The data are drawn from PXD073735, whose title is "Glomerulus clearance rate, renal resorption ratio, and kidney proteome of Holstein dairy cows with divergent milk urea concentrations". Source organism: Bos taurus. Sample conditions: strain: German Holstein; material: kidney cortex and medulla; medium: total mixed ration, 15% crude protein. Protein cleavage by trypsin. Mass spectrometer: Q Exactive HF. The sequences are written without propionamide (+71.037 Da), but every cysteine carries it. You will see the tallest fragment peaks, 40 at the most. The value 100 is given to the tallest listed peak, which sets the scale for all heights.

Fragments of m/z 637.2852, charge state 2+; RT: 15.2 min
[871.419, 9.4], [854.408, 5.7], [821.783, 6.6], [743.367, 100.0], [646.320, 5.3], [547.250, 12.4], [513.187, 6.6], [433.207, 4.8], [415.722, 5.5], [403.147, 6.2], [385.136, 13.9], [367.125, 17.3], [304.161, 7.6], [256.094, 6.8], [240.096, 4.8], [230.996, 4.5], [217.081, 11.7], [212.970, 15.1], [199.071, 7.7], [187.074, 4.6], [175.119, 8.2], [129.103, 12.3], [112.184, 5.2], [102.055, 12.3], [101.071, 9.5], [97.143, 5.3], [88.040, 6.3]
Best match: EGSEQPVNEER, firm, 99%
Explained intensity: 74%
Bond coverage: 8 of 10
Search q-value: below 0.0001
Precursor neutral mass: 1272.556 Da
Order not shown by the fragments: E1-G2, S3-E4
Peak assignments: 101.071 -> immonium Q, 102.055 -> a1+, 175.119 -> y1+, 187.074 -> b2+, 199.071 -> SE-H2O internal, 217.081 -> SE internal, 256.094 -> b3-H2O+, 304.161 -> y2+, 385.136 -> b4-H2O+, 403.147 -> b4+, 433.207 -> y3+, 513.187 -> b5-H2O+, 547.250 -> y4+, 646.320 -> y5+, 743.367 -> y6+, 854.408 -> y7-NH3+, 871.419 -> y7+